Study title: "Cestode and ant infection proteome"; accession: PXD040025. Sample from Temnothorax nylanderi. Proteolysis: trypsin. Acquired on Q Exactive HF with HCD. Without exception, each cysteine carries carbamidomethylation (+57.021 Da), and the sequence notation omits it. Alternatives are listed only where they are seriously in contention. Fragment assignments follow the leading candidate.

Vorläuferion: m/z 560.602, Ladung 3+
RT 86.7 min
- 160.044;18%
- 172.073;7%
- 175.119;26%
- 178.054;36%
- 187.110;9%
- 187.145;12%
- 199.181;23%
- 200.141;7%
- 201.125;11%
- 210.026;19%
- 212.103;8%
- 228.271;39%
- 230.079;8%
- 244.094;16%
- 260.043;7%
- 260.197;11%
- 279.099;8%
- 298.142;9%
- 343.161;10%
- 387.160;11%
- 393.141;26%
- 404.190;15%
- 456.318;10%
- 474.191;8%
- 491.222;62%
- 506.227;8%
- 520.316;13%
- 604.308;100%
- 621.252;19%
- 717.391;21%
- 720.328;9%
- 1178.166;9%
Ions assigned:
m/z 175.12: y1+
m/z 201.13: int. LS
m/z 230.08: int. DN
m/z 244.09: int. DQ
m/z 279.10: b2+
m/z 343.16: int. DNI
m/z 387.16: y3-NH3+
m/z 393.14: b3+
m/z 404.19: y3+
m/z 474.19: y4-NH3+
m/z 491.22: y4+
m/z 506.23: b4+
m/z 604.31: y5+
m/z 621.25: b5+
m/z 717.39: y6+
m/z 720.33: b6+
What it could be:
#1 YDNIDVDQILSNDR, probability 99%
PTMs: none
Calculated monoisotopic mass: 1678.7798 Da
Intensity explained: 60%
Bonds covered: 10 of 13
Measured neutral mass: 1678.784 Da